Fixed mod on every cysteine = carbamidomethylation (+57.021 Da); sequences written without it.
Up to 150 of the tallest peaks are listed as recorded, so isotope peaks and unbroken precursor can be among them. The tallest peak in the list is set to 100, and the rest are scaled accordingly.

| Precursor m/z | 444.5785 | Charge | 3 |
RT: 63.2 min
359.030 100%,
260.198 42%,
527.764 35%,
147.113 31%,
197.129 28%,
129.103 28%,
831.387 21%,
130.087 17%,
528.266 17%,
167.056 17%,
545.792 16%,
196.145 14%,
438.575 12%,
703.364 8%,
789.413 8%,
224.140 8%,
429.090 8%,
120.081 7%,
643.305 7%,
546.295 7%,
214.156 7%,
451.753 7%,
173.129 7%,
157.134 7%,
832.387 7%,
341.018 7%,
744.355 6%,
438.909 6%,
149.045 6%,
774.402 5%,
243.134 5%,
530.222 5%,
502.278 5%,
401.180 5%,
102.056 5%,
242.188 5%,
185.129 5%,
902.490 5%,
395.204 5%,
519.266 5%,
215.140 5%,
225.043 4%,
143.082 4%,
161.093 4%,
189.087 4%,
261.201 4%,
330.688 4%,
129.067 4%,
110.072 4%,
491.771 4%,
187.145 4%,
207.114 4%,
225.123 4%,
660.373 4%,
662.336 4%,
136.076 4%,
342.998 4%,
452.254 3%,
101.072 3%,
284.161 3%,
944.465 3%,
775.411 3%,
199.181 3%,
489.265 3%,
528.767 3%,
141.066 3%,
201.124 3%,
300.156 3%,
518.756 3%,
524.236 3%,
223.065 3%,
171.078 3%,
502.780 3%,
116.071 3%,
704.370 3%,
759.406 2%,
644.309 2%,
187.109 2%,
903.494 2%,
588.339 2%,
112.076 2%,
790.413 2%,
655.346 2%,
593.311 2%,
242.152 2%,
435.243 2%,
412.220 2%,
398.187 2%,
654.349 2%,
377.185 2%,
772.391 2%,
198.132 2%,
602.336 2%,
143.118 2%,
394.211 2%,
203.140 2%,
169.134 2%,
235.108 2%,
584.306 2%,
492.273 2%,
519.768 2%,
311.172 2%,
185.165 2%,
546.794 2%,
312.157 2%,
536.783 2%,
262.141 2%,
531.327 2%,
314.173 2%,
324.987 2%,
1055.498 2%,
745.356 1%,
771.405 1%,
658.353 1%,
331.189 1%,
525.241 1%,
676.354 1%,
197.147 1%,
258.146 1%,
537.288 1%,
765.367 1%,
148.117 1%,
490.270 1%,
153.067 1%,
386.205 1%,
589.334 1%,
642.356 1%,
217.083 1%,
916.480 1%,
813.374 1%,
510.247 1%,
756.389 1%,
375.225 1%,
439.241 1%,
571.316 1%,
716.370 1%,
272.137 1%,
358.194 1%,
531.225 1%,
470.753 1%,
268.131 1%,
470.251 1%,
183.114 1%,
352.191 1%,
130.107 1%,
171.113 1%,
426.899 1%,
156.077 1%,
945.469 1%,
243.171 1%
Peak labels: 260.20 [y2], 527.76 [b9-18^2], 147.11 [y1], 129.10 [y1-18], 130.09 [y1-17], 528.27 [b9-18^2 M+1], 545.79 [y9^2], 438.58 [p-18^3], 789.41 [y6], 224.14 [b2-18], 546.30 [y9^2 M+1], 214.16 [a2], 451.75 [y7^2], 438.91 [p-18^3 M+1], 530.22 [int. EERD], 502.28 [y8^2], 401.18 [int. ERD], 102.06 [imm E], 242.19 [y2-18], 902.49 [y7], 261.20 [y2 M+1], 330.69 [y5^2], 225.12 [b2-17], 660.37 [y5], 452.25 [y7^2 M+1], 101.07 [a1], 528.77 [b9-18^2 M+2], 502.78 [y8^2 M+1], 903.49 [y7 M+1], 790.41 [y6 M+1], 593.31 [b10^2], 242.15 [b2], 412.22 [b4-18], 654.35 [b6-18], 772.39 [y6-17], 602.34 [y10^2], 584.31 [b10-18^2], 311.17 [b3-18], 546.79 [y9^2 M+2], 312.16 [b3-17], 536.78 [y9-18^2], 531.33 [y4], 1055.50 [b9-17], 771.41 [y6-18], 331.19 [y5^2 M+1], 537.29 [y9-18^2 M+1], 148.12 [y1 M+1], 386.21 [y6-18^2], 642.36 [y5-18], 375.23 [y3], 439.24 [p-18^3 M+2], 531.23 [int. EERD M+1], 470.75 [b8-18^2 M+1], 470.25 [b8-18^2], 130.11 [y1-18 M+1], 243.17 [y2-17]
First choice: QLSTLEERDIK
Certainty: 0.99
Next best: none found
Modified residues: none; Molecular formula: C56H98N16O21; Monoisotopic mass: 1330.7092 Da; Precursor mass error: +3.3 ppm; Matched intensity: 44%; Cleavages seen: 10 of 10; Protein: Keratin, type I cytoskeletal 20 (KRT20, P35900); Location: 385-395; Taxon: Homo sapiens; Measured neutral mass: 1330.714 Da; Order taken from the database: none

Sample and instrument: Source organism: Homo sapiens. The sample: material: colorectal tissue, microdissected cells (FFPE); clinical group: adenoma. For these spectra the fragmentation method was HCD.